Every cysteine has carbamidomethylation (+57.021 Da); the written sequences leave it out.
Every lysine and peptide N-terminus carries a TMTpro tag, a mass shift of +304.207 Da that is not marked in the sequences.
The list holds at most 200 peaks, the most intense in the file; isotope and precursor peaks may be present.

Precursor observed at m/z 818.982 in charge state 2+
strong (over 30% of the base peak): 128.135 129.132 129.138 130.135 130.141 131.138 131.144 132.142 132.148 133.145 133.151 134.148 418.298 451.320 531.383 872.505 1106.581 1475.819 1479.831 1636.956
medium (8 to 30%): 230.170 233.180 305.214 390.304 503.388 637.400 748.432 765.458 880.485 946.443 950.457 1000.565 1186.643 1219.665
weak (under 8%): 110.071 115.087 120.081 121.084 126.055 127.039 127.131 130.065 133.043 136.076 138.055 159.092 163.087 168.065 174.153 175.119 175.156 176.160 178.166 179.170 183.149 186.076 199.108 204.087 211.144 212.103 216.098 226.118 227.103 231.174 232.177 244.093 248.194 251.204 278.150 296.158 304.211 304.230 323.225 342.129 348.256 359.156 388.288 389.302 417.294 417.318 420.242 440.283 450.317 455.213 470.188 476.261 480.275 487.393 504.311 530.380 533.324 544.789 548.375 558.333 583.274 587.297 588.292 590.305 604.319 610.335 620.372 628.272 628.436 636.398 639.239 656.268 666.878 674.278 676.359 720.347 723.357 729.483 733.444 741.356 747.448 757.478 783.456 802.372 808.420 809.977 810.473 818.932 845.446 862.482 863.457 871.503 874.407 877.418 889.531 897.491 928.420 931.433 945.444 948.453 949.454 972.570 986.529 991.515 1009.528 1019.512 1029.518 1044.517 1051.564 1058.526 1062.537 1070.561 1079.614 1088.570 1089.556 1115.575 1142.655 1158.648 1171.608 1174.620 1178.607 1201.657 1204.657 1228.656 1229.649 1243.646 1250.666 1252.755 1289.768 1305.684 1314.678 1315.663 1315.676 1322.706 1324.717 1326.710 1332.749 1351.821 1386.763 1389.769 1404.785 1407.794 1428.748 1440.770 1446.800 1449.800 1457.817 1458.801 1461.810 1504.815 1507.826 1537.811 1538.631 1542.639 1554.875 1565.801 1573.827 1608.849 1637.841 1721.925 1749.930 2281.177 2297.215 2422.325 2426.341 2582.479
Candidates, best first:
1. LLPEDQWK - 0.99
Molecular formula: C64[13C]14H123N13[15N]4O20; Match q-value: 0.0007; Protein's organism: Rattus norvegicus; Precursor neutral mass: 1635.949 Da; Order taken from the database: none
Assignments: y1 = 451.32, y2 = 637.40, y3 = 765.46, y4 = 880.49, y5 = 1009.53, y6 = 1106.58, y7 = 1219.67, y7^2 = 610.34, b1 = 418.30, b2 = 531.38, b3 = 628.44, b4 = 757.48, b5 = 872.51, b6 = 1000.57, b7 = 1186.64, y2-NH3 = 620.37, y3-H2O = 747.45, y3-NH3 = 748.43, y4-H2O = 862.48, y4-NH3 = 863.46, y5-H2O = 991.52, y6-H2O = 1088.57, y6-NH3 = 1089.56, y6-H2O^2 = 544.79, y7-H2O = 1201.66, a1 = 390.30, a2 = 503.39, a4 = 729.48, a6 = 972.57, a7 = 1158.65, prec-H2O^2 = 809.98, prec = 1636.96, int LP-CO = 183.15, int PE-CO = 199.11, int LP = 211.14, int DQ-CO = 216.10, int PE = 227.10, int DQ = 244.09, int PED = 342.13, int LPED = 455.21, int PEDQ = 470.19, int PEDQW = 656.27, imm(W) = 159.09, whole tag = 305.21, reporter ion = 127.13, reporter ion = 128.14, reporter ion = 129.13, reporter ion = 129.14, reporter ion = 130.14, reporter ion = 130.14, reporter ion = 131.14, reporter ion = 131.14, reporter ion = 132.14, reporter ion = 132.15, reporter ion = 133.15, reporter ion = 133.15, reporter ion = 134.15, prec-H2O^2 iso1 = 810.47

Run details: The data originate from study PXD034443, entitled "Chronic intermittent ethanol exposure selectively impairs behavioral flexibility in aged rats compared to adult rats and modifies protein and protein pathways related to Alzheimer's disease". The sample was taken from Rattus norvegicus. Recorded for this sample: material: hippocampus; time: aged (70 weeks old at start); tmt mix: ethanol gavage and water gavage rats; fraction: 6. Enzymatic digestion was performed using trypsin. Instrument = Q Exactive HF.